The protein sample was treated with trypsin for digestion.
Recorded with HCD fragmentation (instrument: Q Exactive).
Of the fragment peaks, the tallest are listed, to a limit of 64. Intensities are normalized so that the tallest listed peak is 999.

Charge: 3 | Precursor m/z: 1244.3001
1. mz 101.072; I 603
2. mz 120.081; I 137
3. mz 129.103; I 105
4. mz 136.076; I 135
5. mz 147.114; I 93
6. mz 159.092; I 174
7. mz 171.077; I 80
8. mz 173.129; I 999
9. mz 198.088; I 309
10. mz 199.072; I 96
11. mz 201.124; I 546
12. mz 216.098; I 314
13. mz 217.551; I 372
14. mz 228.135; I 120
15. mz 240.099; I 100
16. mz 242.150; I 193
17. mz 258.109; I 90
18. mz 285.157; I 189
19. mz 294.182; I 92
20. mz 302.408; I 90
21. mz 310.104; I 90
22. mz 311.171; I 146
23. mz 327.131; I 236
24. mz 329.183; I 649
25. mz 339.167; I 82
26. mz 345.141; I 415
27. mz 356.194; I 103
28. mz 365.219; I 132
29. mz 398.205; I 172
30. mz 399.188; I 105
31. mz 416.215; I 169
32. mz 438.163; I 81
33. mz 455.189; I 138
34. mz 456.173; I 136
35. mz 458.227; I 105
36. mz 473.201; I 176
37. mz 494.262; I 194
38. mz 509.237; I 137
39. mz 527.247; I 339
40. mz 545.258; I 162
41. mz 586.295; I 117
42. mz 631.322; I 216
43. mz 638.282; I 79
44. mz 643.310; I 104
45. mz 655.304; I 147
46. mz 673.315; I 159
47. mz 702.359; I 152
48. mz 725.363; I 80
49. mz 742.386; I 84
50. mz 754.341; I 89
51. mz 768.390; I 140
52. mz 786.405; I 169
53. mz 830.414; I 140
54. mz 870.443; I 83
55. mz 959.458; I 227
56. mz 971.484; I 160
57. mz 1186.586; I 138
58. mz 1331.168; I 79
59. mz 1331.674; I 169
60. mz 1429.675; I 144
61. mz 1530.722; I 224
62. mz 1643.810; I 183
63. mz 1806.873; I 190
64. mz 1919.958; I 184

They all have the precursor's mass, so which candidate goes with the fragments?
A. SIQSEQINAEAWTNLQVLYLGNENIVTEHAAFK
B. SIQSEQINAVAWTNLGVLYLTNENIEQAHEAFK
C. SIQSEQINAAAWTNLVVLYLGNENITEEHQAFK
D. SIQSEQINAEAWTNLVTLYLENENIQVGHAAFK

(B)
Series b and y, matched ions: 11 for A, 22 for B, 10 for C and 10 for D.

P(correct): 99%
Fragment ions: 147.114 -> y1 | 294.182 -> y2 | 365.219 -> y3 | 494.262 -> y4 | 631.322 -> y5 | 702.359 -> y6 | 830.414 -> y7 | 959.458 -> y8 | 1186.586 -> y10 | 1429.675 -> y12 | 1530.722 -> y13 | 1643.810 -> y14 | 1806.873 -> y15 | 1919.958 -> y16 | 1331.168 -> y23^2 | 201.124 -> b2 | 329.183 -> b3 | 416.215 -> b4 | 545.258 -> b5 | 673.315 -> b6 | 786.405 -> b7 | 971.484 -> b9 | 129.103 -> y1-H2O | 311.171 -> b3-H2O | 398.205 -> b4-H2O | 399.188 -> b4-NH3 | 527.247 -> b5-H2O | 655.304 -> b6-H2O | 768.390 -> b7-H2O | 173.129 -> a2 | 198.088 -> int QS-H2O | 216.098 -> int QS | 228.135 -> int IN | 240.099 -> int EQ-H2O | 242.150 -> int IQ | 258.109 -> int EQ | 285.157 -> int NAV | 327.131 -> int QSE-H2O | 345.141 -> int QSE | 356.194 -> int QIN | 458.227 -> int IQSE | 473.201 -> int QSEQ | 101.072 -> immonium Q | 120.081 -> immonium F | 136.076 -> immonium Y | 159.092 -> immonium W | 1331.674 -> y23^2 13C